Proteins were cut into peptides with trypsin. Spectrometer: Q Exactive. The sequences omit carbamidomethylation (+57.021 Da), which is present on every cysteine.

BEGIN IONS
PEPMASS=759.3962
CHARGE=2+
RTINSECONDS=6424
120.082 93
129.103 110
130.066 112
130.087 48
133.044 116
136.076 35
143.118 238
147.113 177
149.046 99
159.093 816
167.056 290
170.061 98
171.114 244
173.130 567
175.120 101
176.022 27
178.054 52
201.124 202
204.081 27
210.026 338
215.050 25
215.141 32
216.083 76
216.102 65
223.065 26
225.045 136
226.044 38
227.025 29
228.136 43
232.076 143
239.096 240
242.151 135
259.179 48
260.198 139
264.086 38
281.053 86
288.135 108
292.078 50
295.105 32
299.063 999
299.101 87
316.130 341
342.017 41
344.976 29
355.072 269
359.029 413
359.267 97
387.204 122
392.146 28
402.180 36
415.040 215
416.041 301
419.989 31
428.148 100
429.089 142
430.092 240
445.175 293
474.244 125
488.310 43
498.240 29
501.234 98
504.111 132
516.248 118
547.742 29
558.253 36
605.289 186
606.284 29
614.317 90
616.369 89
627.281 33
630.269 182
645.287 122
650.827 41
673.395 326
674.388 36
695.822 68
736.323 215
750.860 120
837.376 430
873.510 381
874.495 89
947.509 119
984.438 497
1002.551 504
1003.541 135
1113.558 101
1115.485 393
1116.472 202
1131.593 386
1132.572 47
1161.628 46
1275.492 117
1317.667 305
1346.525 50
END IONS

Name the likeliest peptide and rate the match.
{"TVWEEISGGAEVIK": "99%"}

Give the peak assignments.
- y1-18, 129.103
- y1-17, 130.087
- y1, 147.113
- W immonium, 159.093
- a2, 173.130
- b2, 201.124
- y2, 260.198
- y3, 359.267
- b3, 387.204
- int. WEE, 445.175
- y4, 488.310
- b4-18, 498.240
- b4, 516.248
- y6, 616.369
- b5-18, 627.281
- b5, 645.287
- y12-17^2+, 650.827
- y7, 673.395
- y9, 873.510
- y10, 1002.551
- y11, 1131.593
- y12, 1317.667
Probably mixed in: GLACMFTMMNNAR [z=2] - b2 171.114, y1 175.120, b3 242.151, b4 402.180, y4 474.244, y5 605.289, y6 736.323, y7 837.376, y8 984.438, y9 1115.485